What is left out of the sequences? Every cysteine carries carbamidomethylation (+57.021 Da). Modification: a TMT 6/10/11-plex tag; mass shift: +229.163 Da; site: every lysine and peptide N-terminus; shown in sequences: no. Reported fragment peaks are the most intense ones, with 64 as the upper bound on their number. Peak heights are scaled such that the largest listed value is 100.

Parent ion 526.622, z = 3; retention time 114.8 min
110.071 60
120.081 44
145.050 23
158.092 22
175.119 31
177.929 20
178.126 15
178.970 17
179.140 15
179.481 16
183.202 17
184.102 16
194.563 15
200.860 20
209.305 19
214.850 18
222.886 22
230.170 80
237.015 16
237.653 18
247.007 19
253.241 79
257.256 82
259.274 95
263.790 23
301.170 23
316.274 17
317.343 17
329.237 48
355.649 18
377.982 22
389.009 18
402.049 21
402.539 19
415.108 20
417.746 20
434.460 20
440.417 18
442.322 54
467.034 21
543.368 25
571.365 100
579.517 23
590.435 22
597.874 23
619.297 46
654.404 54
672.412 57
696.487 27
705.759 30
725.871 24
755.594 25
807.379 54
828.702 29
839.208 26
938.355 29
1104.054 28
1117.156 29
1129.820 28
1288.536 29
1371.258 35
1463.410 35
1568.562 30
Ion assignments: y1 175.119 | y5 619.297 | y7 807.379 | b1 329.237 | b2 442.322 | b3 571.365 | b4 672.412 | y1-NH3 158.092 | b4-H2O 654.404 | a3 543.368 | whole tag 230.170
Best match: VIETVTSGMQQR 99%
Modified residues: only the fixed ones
Formula: C63[13C]4H117N18[15N]O22S
Monoisotopic mass: 1576.8446 Da
Intensity explained: 29%
Bond coverage: 7 of 11
Organism: Mytilus galloprovincialis
Residues the ladder does not order: T6-S7, G8-Q11

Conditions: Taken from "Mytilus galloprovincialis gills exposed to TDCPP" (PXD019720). Source species: Mytilus galloprovincialis. The sample: run type: fraction series; material: gills; mixed conditions: control, solvent control (acetone) and TDCPP 10 µg/L at 7 and 28 days; extract: high pH reversed-phase peptide fraction; fraction: fraction 5. Proteolysis: trypsin. Which instrument? LTQ Orbitrap Elite.